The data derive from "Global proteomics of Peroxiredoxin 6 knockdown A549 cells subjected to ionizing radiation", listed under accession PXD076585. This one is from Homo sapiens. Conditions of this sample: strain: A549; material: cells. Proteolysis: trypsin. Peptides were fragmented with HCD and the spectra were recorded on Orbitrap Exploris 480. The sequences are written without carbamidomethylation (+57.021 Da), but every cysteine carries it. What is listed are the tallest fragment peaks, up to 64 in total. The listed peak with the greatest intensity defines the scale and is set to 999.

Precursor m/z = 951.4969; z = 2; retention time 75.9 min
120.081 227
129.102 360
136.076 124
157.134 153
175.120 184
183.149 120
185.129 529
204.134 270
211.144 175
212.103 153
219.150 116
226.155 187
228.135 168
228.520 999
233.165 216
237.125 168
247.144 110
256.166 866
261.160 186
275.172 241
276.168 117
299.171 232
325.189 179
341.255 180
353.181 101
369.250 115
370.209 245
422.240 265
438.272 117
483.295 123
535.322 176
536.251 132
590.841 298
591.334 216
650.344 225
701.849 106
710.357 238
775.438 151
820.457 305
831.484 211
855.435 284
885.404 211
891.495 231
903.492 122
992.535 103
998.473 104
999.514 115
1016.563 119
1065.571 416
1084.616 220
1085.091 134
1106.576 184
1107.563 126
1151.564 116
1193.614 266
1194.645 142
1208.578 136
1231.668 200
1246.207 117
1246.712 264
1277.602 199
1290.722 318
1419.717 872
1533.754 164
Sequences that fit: unknown
Observed mass: 1900.979 Da